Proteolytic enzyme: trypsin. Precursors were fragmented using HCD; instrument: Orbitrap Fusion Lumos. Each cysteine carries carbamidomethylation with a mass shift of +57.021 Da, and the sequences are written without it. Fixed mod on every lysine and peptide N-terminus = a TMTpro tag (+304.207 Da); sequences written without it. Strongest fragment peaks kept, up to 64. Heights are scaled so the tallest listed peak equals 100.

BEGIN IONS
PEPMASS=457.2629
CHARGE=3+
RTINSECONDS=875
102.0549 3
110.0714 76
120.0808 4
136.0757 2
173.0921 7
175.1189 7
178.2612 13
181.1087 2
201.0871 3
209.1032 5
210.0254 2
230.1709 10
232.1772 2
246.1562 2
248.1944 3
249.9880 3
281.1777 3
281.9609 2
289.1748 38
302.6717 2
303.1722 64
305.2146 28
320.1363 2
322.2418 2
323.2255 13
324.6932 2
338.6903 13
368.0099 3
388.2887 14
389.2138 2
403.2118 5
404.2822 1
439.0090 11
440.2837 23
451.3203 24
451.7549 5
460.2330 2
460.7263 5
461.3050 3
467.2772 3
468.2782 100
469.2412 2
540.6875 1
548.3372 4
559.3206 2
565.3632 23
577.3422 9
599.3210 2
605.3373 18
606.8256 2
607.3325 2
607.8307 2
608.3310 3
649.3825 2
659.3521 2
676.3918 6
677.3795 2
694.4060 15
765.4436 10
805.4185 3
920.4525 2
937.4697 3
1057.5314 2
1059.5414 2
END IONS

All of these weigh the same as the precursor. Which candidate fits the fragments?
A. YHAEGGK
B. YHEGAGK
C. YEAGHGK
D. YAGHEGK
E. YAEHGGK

A
b and y ions matched in the spectrum: 12 for A, 7 for B, 4 for C, 4 for D and 7 for E.

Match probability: 0.95
Assignments:
102.0549  imm. E
110.0714  imm. H
136.0757  imm. Y
173.0921  int AE-CO
181.1087  int HA-CO
201.0871  int AE
209.1032  int HA
303.1722  b2^2+
305.2146  whole tag
338.6903  b3^2+
403.2118  b4^2+
440.2837  a1
451.3203  y1
451.7549  y6^2+
460.2330  b6^2+
468.2782  b1
548.3372  y3-NH3
565.3632  y3
577.3422  a2
605.3373  b2
676.3918  y4-H2O
677.3795  y4-NH3
694.4060  y4
765.4436  y5
805.4185  b4